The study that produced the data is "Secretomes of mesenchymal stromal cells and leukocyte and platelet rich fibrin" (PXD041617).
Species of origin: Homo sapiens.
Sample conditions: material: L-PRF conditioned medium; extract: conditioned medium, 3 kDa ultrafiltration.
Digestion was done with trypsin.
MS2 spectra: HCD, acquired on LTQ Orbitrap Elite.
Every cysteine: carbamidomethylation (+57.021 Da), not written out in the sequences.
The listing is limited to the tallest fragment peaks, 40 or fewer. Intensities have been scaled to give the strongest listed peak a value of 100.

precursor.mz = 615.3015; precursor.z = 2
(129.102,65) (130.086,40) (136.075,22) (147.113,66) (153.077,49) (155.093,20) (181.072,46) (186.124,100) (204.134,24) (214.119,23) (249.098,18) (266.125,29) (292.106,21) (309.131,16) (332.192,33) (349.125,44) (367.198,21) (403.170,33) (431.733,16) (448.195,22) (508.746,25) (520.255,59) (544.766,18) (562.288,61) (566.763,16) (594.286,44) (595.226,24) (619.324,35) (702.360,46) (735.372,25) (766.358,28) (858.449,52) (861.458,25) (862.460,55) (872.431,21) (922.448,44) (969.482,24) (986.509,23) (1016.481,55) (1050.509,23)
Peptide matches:
  NVGSHCDLSLK, highly likely
Molecular formula: C50H84N16O18S
Monoisotopic mass: 1228.5870 Da
Bonds covered: 4 of 10
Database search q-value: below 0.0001
Protein match: Filamin-A (FLNA, P21333)
Location: 2155-2165
Organism: Homo sapiens
Order not shown by the fragments: N1-V2, G3-S4, C6-L10
Annotation: y1-H2O (129.102), y1-NH3 (130.086), y1 (147.113), a2 (186.124), b2 (214.119), y9^2 (508.746), y6 (735.372), y7 (872.431), y9 (1016.481)